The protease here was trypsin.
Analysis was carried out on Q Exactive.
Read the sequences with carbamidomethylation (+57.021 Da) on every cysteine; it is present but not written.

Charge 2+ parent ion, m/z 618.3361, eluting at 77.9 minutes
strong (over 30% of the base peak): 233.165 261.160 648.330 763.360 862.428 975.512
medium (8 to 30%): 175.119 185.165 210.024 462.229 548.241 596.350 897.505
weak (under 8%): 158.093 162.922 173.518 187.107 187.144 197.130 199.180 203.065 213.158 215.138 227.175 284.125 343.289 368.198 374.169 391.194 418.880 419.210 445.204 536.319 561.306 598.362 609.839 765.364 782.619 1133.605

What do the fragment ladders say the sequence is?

The precursor sits at m/z 618.3361 with charge 2+, so the neutral mass is 1234.658 Da.

The y ions, taken from the C-terminus, build up from water plus a proton (19.018):
y1 175.119: +156.101 = R
y3 391.194: +216.075 = perhaps D + T, or E + S (order unknown)
y4 462.229: +71.035 = A
y5 561.306: +99.077 = V
y6 648.330: +87.024 = S
y7 763.360: +115.030 = D
y8 862.428: +99.068 = V
y9 975.512: +113.084 = L/I
Remainder from the last y ion to MH+: 260.15 = perhaps F + L/I (order unknown)

What the steps support is [260.15 Da]LVDSVA[216.075 Da]R; they leave the rest open. L is written for L/I.

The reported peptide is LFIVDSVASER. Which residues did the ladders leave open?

Gap 260.15 -> LF (260.152)
Gap 216.075 -> SE (216.075)
Its calculated mass is 1234.656 Da, and the precursor gives 1234.658.

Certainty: 99%
Peak labels:
648.33 → y6
862.43 → y8
763.36 → y7
233.17 → a2
975.51 → y9
261.16 → b2
175.12 → y1
185.17 → int(IV-CO)
462.23 → y4
561.31 → y5
158.09 → y1-NH3
391.19 → y3
213.16 → int(IV)
445.20 → y4-NH3
374.17 → y3-NH3
203.07 → int(DS)
187.11 → int(SV)